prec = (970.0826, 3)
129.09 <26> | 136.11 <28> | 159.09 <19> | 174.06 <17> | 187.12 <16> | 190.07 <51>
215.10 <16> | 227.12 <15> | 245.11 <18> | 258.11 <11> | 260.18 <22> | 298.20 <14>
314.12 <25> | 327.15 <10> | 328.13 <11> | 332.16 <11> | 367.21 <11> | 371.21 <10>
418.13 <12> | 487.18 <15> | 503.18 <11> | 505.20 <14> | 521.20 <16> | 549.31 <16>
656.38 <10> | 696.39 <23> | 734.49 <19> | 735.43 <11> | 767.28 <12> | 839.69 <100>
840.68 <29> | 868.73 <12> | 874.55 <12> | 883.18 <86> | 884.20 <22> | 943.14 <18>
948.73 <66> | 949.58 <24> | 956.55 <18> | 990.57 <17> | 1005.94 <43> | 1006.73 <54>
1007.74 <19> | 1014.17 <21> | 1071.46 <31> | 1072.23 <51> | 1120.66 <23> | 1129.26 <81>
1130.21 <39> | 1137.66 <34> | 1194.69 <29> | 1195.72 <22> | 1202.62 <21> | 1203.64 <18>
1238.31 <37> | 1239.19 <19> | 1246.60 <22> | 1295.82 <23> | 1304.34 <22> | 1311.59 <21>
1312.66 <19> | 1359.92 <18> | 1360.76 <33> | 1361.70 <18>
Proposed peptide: (+42.01)-M(+15.99)EDSMDMDMSPLRPQNYLFGCELK
Reliability: moderate
Next best: (+42.01)-MEDSM(+15.99)DMDMSPLRPQNYLFGCELK [very weak]
Organism: Mus musculus | Neutral mass: 2907.226 Da
Matched peaks, taking the likeliest candidate: 260.18 [y2]; 549.31 [y5]; 696.39 [y6]; 1311.59 [y11]; 656.38 [y11^2+]; 734.49 [y12^2+]; 839.69 [y14^2+]; 883.18 [y15^2+]; 948.73 [y16^2+]; 1005.94 [y17^2+]; 1071.46 [y18^2+]; 1129.26 [y19^2+]; 1194.69 [y20^2+]; 1238.31 [y21^2+]; 1295.82 [y22^2+]; 190.07 [b1]; 521.20 [b4]; 767.28 [b6]; 129.09 [y1-H2O]; 371.21 [y3-H2O]; 503.18 [b4-H2O]; 136.11 [imm Y]; 1312.66 [y11 13C]

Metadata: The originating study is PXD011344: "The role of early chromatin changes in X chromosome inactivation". Material from Mus musculus was analysed. Nuclear extracts, anti-FLAG M2 magnetic bead IP, on-bead trypsin/LysC digestion, C18 StageTip desalting; nano-LC on 50 cm C18 column, 100 min gradient, Orbitrap Fusion with HCD fragmentation and ion trap MS2; label-free quantification. The sample: strain: TX1072 female embryonic stem cell line or derived clone; material: embryonic stem cell nuclear extract; extract: anti-FLAG immunoprecipitation, on-bead digest. Digestion enzyme: trypsin. Precursors were fragmented using HCD; instrument: Orbitrap Fusion. Fragments were measured at unit resolution, so match them within 0.5 m/z.